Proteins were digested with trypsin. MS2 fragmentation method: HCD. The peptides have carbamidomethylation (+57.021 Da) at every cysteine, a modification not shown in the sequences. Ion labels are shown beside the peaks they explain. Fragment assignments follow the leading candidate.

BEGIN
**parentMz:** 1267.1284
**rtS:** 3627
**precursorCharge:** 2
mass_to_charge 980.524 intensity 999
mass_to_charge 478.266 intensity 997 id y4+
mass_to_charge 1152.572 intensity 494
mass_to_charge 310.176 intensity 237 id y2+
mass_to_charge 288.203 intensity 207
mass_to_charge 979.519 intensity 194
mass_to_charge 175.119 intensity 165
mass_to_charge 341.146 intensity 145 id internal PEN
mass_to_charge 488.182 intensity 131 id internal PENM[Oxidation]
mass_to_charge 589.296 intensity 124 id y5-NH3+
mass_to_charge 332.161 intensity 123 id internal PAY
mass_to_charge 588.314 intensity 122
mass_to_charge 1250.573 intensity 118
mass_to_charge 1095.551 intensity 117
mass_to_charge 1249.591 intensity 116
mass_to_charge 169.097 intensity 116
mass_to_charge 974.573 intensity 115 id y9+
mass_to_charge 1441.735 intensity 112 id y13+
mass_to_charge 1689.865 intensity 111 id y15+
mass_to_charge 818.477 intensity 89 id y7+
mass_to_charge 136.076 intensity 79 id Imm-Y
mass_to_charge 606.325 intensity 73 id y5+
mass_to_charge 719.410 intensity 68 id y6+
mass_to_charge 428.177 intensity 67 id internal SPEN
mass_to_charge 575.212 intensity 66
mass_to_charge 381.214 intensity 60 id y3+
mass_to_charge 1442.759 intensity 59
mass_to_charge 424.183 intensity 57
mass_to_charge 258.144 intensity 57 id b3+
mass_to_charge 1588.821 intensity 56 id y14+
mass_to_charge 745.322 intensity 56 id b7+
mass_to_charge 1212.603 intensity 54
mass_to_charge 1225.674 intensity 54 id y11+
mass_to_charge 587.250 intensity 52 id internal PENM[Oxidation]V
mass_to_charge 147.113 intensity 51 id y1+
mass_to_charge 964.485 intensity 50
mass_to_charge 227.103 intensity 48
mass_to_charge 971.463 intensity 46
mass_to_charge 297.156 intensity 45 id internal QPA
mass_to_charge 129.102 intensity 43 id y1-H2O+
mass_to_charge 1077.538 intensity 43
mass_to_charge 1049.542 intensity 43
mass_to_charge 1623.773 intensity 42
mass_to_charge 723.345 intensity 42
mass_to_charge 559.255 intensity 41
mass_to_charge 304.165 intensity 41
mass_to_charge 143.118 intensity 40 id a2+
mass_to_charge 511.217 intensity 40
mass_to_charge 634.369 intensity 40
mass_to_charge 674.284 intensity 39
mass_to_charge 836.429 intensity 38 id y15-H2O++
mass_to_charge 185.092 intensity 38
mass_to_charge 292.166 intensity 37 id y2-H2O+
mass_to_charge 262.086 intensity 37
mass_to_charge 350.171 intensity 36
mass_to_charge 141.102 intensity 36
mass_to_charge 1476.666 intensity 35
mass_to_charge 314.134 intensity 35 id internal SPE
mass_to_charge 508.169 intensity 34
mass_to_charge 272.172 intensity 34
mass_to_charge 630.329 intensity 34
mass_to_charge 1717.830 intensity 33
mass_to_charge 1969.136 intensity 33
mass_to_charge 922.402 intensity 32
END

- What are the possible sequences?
  AVSPENM[Oxidation]VTFSENHGVVIQPAYK, firm, 99%

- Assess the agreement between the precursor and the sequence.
  By calculation the m/z is 1267.1232, which means an error of +4.1 ppm.

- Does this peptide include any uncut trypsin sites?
  The peptide contains none.

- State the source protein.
  OX-2 membrane glycoprotein (CD200, P41217), residues 69 to 91.

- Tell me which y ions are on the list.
  y1, y2, y3, y4, y5, y6, y7, y9, y11, y13, y14 and y15.